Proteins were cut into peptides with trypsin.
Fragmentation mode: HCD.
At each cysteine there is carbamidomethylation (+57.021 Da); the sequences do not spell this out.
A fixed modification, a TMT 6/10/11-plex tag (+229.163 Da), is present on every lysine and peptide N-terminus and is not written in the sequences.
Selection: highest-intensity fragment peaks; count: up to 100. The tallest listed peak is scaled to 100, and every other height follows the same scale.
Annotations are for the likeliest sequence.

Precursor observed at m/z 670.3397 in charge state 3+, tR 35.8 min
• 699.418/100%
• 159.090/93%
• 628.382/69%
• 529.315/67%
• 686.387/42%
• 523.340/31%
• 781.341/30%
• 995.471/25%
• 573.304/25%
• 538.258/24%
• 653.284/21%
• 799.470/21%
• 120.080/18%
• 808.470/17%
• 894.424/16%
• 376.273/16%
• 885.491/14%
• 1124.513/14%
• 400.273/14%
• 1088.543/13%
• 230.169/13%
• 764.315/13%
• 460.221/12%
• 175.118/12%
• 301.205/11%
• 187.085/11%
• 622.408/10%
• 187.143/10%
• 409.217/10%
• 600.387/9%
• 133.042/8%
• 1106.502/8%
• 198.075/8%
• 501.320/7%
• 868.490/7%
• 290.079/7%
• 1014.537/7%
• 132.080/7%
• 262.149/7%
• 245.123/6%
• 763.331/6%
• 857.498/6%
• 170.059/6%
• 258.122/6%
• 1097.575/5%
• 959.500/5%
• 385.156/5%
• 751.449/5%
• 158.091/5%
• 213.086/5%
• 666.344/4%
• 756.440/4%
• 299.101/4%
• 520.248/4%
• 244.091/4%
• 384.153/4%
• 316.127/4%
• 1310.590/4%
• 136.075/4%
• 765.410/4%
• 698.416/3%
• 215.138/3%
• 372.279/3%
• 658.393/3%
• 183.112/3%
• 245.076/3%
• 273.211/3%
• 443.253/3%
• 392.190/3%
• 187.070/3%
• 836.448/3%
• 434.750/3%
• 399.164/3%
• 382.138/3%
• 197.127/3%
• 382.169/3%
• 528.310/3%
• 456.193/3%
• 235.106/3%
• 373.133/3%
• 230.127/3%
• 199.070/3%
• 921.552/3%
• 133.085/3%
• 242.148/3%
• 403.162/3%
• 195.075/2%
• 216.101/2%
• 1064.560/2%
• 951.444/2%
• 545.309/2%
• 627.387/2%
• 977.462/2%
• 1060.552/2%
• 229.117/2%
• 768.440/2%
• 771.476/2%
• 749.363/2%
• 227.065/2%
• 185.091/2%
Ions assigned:
m/z 120.080: imm(F)
m/z 158.091: y(1)-NH3
m/z 159.090: imm(W)
m/z 175.118: y(1)
m/z 187.143: internal TL-CO
m/z 197.127: internal TL-H2O
m/z 215.138: internal TL
m/z 227.065: internal DE-H2O
m/z 229.117: internal VE
m/z 230.127: internal AW-CO
m/z 230.169: intact tag
m/z 235.106: internal FS
m/z 242.148: internal LQ
m/z 244.091: internal QD
m/z 245.076: internal DE
m/z 245.123: y(2)-NH3
m/z 258.122: internal AW
m/z 262.149: y(2)
m/z 273.211: a(1)
m/z 301.205: b(1)
m/z 316.127: internal WE
m/z 372.279: a(2)
m/z 373.133: internal QDE
m/z 382.169: y(6)-H2O++
m/z 392.190: y(3)-NH3
m/z 400.273: b(2)
m/z 409.217: y(3)
m/z 501.320: a(3)
m/z 520.248: y(4)-H2O
m/z 529.315: b(3)
m/z 538.258: y(4)
m/z 600.387: a(4)
m/z 628.382: b(4)
m/z 653.284: y(5)
m/z 699.418: b(5)
m/z 763.331: y(6)-H2O
m/z 764.315: y(6)-NH3
m/z 781.341: y(6)
m/z 857.498: a(6)
m/z 885.491: b(6)
m/z 894.424: y(7)
m/z 977.462: y(8)-H2O
m/z 995.471: y(8)
m/z 1014.537: b(7)
m/z 1097.575: b(8)-H2O
m/z 1106.502: y(9)-H2O
m/z 1124.513: y(9)
m/z 1310.590: y(10)
Putative peptide: AVEVAWETLQDEFSR
Posterior probability: 0.99
Elemental formula: C87[13C]4H138N21[15N]O29
Calculated mass: 2008.0105 Da
Share of listed intensity explained: 67%
Bond coverage: 14 of 14
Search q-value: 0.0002
Precursor neutral mass: 2007.997 Da
Stretches of unproven order: none
Apparently also in the isolation window: DDIIICEIGEVFK, charge 3, m/z 670.37; its peaks: y(1) 376.273, b(2) 460.221, y(2) 523.340, b(3) 573.304, y(3) 622.408, b(4) 686.387, y(4) 751.449, b(5) 799.470, y(5) 808.470, y(6) 921.552, b(6) 959.500, b(7) 1088.543